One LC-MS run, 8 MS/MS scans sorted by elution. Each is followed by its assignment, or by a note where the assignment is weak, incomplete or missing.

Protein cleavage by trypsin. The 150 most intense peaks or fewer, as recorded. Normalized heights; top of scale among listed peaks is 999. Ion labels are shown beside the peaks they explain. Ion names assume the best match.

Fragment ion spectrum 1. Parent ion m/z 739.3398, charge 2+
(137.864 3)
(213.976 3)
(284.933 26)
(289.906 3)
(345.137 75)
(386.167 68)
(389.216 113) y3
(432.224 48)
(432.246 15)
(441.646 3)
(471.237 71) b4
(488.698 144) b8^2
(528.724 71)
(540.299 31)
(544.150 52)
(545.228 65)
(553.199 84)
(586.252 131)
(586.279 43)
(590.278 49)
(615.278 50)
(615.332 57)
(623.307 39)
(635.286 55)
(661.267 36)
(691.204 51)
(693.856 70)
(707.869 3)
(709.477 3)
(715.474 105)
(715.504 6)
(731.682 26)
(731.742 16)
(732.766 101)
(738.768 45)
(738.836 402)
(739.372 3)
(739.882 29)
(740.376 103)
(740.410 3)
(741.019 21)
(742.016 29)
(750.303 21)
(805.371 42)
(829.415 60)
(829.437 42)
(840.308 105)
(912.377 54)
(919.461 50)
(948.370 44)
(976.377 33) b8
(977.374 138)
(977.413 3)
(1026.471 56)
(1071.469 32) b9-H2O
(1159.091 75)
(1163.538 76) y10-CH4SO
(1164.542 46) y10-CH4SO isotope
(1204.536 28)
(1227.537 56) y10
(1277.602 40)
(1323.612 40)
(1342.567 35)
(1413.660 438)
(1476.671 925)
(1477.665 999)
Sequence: HIGYDM(+15.99)NEINQK
Chance of being right: 90%
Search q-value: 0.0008 | Protein match: Protein transport protein SEC31, putative (SEC31, A0A113QT09)

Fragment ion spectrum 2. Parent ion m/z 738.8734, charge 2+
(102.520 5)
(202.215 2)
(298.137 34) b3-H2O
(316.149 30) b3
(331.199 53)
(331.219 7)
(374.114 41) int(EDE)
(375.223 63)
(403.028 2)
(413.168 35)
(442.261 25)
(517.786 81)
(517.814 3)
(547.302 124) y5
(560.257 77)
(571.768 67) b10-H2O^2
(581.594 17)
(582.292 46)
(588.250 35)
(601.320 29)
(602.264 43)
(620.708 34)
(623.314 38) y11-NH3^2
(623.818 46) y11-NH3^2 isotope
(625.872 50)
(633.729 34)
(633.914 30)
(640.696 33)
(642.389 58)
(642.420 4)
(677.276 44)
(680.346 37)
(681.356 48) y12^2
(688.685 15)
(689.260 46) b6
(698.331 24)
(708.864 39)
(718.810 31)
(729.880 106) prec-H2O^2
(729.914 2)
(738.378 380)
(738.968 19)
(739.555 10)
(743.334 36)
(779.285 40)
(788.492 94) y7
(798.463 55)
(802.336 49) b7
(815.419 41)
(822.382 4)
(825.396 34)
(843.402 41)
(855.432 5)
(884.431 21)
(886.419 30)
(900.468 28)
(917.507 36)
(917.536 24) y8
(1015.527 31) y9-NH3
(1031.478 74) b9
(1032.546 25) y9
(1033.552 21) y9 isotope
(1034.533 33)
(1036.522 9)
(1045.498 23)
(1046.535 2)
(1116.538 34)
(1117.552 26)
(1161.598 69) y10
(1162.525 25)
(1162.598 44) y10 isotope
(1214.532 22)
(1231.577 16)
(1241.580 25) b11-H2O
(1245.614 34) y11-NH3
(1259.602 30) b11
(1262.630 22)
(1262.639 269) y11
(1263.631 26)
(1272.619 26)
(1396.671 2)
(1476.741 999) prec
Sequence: DVTEDELKTEVAK
Chance of being right: 99%
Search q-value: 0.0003 | Protein match: RNA-binding protein, putative (PBK173_000126900, A0A0Y9VMM9)

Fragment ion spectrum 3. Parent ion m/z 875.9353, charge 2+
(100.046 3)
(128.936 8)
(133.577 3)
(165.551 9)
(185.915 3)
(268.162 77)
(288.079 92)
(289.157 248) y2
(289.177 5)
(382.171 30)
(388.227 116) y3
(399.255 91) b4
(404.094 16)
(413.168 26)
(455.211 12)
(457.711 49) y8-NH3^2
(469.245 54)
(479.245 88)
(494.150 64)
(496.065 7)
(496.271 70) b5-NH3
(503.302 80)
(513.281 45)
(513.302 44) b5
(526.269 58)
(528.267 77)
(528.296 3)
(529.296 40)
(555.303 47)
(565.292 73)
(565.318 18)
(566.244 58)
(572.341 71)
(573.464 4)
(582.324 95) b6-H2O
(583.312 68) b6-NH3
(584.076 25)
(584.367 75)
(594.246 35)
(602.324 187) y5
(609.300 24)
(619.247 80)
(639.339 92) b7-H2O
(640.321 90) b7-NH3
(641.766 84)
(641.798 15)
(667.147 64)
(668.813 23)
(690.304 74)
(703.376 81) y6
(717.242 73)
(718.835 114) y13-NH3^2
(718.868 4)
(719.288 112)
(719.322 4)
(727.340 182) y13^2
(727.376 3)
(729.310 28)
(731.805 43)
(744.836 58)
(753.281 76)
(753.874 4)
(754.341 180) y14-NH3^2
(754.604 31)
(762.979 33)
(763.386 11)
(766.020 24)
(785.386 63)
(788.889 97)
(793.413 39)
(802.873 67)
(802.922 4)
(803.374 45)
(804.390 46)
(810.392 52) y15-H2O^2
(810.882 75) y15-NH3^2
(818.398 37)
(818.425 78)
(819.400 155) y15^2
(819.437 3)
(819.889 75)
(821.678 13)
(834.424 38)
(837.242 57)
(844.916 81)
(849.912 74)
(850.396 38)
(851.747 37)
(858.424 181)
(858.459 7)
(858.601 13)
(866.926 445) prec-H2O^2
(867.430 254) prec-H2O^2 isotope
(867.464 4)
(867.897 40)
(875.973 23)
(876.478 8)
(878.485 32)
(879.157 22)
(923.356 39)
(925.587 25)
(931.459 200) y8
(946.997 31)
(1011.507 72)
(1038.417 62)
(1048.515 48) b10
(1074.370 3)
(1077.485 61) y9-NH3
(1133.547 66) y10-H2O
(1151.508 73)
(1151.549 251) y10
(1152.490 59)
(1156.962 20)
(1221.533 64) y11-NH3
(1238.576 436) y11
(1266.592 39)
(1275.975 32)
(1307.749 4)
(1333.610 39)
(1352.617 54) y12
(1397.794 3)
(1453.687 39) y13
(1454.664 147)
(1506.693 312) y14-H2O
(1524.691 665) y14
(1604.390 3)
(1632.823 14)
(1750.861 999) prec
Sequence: ILATNSGYNNTDVVNR
Chance of being right: 99%
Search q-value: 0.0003 | Protein match: T-complex protein 1 subunit theta, putative (CCT8, A0A122HTK5)

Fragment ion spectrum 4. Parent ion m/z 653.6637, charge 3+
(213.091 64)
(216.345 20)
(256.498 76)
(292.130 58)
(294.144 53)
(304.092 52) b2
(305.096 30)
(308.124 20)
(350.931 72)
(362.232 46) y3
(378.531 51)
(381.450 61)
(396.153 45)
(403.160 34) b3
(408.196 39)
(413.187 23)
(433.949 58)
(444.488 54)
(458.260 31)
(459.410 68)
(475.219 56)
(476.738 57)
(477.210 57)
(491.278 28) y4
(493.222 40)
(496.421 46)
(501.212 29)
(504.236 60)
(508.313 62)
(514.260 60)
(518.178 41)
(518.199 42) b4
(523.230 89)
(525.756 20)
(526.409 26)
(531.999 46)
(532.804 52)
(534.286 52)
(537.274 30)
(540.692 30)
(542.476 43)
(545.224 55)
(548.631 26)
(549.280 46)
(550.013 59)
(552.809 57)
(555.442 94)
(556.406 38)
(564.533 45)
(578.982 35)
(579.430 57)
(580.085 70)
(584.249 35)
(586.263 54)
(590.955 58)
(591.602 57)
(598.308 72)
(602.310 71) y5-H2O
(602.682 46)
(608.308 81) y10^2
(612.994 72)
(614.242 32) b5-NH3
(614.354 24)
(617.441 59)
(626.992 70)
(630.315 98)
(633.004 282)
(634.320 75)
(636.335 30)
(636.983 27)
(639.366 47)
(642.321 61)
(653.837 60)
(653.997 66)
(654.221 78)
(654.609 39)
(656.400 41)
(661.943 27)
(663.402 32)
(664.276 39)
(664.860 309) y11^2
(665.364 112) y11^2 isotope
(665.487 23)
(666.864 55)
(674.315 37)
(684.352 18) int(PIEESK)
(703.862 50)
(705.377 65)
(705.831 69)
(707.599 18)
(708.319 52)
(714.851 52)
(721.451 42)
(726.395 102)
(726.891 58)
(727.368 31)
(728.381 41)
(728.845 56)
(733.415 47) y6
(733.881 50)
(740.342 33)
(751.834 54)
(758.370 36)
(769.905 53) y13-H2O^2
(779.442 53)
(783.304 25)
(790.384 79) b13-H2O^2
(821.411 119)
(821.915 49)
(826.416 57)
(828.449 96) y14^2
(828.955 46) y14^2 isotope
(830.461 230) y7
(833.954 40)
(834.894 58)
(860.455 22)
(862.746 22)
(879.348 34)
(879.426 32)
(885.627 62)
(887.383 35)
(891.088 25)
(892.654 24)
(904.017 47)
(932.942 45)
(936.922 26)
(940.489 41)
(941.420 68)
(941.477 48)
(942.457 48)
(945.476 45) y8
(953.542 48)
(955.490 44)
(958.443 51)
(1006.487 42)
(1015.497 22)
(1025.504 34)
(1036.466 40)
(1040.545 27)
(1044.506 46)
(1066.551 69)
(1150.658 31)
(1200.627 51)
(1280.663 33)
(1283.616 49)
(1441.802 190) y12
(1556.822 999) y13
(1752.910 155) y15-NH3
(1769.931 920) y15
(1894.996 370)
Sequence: (+42.01)-M(+15.99)NVDLLNRDPIEESKK
Chance of being right: 99%
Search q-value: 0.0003 | Protein match: 40S ribosomal protein S27, putative (RPS27, A0A0Z0ADT7)

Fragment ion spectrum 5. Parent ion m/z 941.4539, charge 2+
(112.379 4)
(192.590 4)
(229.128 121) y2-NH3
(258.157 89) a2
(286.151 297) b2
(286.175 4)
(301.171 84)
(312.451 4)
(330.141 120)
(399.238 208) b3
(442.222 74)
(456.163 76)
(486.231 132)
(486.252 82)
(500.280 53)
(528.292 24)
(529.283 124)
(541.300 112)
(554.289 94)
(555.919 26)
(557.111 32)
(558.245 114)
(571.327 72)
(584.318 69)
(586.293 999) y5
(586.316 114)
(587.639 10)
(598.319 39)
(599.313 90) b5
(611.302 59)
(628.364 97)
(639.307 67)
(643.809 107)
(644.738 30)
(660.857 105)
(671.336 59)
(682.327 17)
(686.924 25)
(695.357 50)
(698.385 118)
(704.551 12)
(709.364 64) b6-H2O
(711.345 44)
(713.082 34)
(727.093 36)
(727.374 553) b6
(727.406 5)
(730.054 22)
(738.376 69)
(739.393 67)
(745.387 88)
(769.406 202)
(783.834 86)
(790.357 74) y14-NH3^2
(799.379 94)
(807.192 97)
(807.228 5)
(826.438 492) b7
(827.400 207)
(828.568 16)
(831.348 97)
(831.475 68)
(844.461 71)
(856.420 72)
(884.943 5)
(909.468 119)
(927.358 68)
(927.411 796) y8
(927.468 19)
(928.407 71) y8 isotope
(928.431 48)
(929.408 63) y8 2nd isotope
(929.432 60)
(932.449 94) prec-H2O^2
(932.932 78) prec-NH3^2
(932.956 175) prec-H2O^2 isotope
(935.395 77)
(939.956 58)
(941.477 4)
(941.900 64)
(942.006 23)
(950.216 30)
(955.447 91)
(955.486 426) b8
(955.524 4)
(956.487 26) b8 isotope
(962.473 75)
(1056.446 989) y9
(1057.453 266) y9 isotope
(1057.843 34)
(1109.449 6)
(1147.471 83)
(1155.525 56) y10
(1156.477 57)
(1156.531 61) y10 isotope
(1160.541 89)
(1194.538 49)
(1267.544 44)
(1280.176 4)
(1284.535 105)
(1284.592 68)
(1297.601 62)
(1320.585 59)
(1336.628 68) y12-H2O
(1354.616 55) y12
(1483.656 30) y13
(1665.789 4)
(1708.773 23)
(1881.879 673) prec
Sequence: VWLEAQVEPEDPDQAR
Chance of being right: 99%
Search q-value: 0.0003

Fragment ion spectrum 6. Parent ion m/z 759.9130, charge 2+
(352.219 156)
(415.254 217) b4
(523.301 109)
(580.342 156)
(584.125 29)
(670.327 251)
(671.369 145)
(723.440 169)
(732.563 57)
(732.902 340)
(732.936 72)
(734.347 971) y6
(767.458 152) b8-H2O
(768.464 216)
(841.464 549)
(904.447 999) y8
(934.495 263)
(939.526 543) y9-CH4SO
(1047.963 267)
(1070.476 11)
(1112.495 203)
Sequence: SLITTVGIPEVM(+15.99)SR
Chance of being right: 60%

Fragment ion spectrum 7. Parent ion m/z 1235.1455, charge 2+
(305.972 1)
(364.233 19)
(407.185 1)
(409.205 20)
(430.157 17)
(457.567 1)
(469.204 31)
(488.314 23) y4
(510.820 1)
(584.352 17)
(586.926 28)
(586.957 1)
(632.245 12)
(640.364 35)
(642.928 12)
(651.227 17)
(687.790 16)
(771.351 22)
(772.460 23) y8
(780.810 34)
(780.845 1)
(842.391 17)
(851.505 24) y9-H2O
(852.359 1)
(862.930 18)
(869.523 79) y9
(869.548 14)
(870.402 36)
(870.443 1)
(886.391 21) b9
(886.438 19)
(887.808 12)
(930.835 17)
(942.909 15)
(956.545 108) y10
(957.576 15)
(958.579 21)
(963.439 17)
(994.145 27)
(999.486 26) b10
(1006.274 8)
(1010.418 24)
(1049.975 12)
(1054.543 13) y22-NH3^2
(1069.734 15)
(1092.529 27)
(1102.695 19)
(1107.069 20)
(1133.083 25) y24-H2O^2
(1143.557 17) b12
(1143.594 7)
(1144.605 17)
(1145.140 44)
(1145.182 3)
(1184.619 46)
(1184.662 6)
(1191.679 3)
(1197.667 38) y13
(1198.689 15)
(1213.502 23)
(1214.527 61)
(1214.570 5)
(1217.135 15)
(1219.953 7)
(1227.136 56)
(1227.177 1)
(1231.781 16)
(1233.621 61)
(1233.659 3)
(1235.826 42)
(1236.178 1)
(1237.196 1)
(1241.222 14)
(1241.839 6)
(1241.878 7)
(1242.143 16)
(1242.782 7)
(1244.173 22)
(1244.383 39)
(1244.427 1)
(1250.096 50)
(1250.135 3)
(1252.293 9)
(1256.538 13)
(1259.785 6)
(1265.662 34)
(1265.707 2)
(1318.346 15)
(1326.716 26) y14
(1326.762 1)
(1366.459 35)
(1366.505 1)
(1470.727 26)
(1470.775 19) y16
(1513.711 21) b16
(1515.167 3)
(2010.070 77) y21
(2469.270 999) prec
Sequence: VSASDPLDTLGSEGALSPGGVASLLR
Chance of being right: 90%
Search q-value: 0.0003

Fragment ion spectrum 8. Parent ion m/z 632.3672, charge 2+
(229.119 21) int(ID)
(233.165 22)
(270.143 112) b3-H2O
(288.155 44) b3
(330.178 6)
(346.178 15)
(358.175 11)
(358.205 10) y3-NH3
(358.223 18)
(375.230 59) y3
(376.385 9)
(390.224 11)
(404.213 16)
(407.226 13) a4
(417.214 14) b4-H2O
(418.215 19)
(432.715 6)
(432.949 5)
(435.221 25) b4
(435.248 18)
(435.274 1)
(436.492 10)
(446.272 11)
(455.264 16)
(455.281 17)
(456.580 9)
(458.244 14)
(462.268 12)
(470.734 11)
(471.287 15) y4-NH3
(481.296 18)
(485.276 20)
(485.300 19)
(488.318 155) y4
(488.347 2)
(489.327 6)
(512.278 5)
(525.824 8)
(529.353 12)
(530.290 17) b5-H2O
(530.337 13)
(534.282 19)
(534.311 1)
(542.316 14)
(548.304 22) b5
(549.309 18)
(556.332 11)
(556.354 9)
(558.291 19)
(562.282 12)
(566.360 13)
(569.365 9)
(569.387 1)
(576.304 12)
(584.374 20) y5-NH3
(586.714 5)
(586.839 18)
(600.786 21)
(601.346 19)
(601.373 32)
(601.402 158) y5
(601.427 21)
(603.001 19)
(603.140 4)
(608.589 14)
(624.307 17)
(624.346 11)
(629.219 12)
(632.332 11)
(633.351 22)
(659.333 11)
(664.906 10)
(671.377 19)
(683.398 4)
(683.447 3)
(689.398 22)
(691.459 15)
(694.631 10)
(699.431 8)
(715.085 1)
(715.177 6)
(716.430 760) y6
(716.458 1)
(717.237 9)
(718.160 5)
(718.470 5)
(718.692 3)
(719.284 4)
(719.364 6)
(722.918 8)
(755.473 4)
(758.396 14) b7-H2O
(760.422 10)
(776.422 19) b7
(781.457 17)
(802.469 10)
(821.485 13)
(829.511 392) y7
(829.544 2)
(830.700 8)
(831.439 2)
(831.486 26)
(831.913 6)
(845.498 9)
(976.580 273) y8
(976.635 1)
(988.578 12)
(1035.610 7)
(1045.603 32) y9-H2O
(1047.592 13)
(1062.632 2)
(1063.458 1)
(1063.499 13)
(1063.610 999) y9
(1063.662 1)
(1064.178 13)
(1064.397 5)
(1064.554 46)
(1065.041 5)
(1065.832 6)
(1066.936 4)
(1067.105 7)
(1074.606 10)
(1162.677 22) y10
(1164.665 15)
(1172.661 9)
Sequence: TVSFIDILLSR
Chance of being right: 99%
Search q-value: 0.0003 | Protein match: DNA/RNA-binding protein Alba 1, putative (ALBA1, A0A122IX55)